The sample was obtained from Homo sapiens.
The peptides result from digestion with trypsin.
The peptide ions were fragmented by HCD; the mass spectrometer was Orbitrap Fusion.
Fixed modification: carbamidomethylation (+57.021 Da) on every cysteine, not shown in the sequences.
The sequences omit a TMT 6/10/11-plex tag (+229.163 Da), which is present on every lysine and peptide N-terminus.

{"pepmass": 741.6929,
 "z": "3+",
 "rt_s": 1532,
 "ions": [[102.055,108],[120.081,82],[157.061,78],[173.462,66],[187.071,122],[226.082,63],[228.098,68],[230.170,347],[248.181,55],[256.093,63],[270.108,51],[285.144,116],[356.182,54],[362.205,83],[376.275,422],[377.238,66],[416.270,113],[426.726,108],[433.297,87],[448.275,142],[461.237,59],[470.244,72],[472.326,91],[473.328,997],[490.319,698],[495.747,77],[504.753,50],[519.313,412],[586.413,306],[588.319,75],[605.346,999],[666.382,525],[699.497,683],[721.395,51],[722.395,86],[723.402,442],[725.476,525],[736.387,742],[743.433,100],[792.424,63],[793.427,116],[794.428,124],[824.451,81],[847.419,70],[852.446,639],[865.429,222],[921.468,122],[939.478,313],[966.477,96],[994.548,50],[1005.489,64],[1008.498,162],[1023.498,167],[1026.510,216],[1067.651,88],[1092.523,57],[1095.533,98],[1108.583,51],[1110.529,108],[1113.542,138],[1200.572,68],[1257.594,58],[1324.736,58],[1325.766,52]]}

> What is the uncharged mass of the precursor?
Subtract 1.00728 from the m/z and multiply the result by 3: 2222.057 Da.

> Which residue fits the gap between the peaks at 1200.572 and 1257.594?
The spacing of 57.022 matches glycine (G), whose residue mass is 57.021.

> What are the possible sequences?
FAAFGESSSSGTEMN(+0.98)NK, probability 98%

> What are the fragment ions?
Imm-E 102.055, Imm-F 120.081, GE internal 187.071, cleaved tag 230.170, y1 376.275, b1 377.238, b2 448.275, y2 490.319, b3 519.313, y3-NH3 588.319, y3 605.346, b4 666.382, b5 723.402, y4 736.387, a6 824.451, y5-H2O 847.419, b6 852.446, y5 865.429, b7-H2O 921.468, b7 939.478, y6 966.477, y7-H2O 1005.489, b8-H2O 1008.498, y7 1023.498, b8 1026.510, y8-H2O 1092.523, b9-H2O 1095.533, y8 1110.529, b9 1113.542, b10 1200.572, b11 1257.594

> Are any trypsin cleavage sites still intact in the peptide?
No, none.

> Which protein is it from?
Tubulin polymerization-promoting protein family member 2 (TPPP2, P59282), residues 12 to 28.

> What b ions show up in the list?
b1, b2, b3, b4, b5, b6, b7, b8, b9, b10 and b11.

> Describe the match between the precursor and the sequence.
By calculation the m/z is 741.6928, which means an error of +0.1 ppm.